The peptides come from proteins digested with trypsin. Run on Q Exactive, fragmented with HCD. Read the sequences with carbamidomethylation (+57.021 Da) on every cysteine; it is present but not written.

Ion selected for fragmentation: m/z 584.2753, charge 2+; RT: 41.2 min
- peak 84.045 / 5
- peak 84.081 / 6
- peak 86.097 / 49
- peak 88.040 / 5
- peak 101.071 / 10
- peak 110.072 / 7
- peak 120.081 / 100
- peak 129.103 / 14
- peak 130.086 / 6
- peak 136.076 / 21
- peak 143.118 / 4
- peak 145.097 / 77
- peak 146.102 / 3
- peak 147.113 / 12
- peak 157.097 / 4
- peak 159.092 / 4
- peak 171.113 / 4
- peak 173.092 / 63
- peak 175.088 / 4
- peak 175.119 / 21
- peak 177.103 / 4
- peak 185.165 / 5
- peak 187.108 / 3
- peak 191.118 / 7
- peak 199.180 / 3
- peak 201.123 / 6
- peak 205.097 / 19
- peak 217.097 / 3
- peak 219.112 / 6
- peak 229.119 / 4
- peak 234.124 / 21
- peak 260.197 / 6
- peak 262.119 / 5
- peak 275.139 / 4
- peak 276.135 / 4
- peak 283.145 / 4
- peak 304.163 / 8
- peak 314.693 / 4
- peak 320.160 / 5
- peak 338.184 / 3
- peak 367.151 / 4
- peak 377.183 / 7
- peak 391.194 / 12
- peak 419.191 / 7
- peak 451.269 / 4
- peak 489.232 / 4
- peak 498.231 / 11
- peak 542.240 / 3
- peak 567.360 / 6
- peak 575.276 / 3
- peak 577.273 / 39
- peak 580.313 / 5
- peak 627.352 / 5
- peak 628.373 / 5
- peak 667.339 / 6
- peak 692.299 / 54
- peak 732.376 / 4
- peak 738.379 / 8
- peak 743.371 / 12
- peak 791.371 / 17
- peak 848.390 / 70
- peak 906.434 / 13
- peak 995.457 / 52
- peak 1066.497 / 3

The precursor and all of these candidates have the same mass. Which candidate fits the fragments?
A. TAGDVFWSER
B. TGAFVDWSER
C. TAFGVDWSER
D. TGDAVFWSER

Option C, TAFGVDWSER. Compare the matched b and y ions: 8 for A, 8 for B, 13 for C and 5 for D.

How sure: high
Explained peaks: imm(F) 120.081 | a2 145.097 | y7 848.390 | b2 173.092 | y5 692.299 | y8 995.457 | y4 577.273 | y1 175.119 | int(FG) 205.097 | y6 791.371 | int(GV-CO) 129.103 | y3 391.194 | y8²⁺ 498.231 | y2 304.163 | int(FGVD) 419.191 | b4 377.183 | int(AF-CO) 191.118 | int(AF) 219.112 | b3 320.160 | imm(E-H2O) 84.045 | imm(D) 88.040 | int(FG-CO) 177.103 | int(GV) 157.097 | imm(W) 159.092 | int(AFG) 276.135 | y8-H2O²⁺ 489.232 | a2+i 146.102 | y9 1066.497